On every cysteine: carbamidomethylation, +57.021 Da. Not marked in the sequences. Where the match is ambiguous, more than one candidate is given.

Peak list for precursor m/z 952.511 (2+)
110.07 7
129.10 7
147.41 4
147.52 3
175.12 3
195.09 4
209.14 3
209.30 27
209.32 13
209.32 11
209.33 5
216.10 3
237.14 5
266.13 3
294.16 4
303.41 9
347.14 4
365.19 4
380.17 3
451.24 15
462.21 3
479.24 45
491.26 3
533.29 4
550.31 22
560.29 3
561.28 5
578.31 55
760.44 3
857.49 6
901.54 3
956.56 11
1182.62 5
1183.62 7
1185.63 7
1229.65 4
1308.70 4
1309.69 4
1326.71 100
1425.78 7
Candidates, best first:
1) VNAGHVPGTDVGPVISAASR, fairly confident
Mods: none | Molecular formula: C81H134N26O27 | Bonds covered: 7 of 19 | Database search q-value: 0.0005 | Neutral mass: 1903.007 Da | Residues whose order the peaks leave open: V1-H5, G8-D10, G12-I15, S16-S19
Matched peaks:
- immonium H, 110.07
- y1, 175.12
- int GH, 195.09
- int HV-CO, 209.14
- int HV, 237.14
- int AGH, 266.13
- int GHV, 294.16
- int AGHV, 365.19
- int NAGH, 380.17
- a5, 451.24
- b5-NH3, 462.21
- b5, 479.24
- y5, 491.26
- a6, 550.31
- b6-H2O, 560.29
- b6-NH3, 561.28
- b6, 578.31
- y9, 857.49
- y10, 956.56
- y13, 1229.65
- y14-H2O, 1308.70
- y14-NH3, 1309.69
- y14, 1326.71
- y15, 1425.78

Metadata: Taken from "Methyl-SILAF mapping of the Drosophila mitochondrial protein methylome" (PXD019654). The biological material was derived from Drosophila melanogaster. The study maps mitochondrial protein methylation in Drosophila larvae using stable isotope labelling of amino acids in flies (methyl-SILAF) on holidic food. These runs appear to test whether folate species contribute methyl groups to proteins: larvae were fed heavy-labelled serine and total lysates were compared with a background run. Proteins were subjected to digestion with trypsin. The spectra were recorded with HCD fragmentation.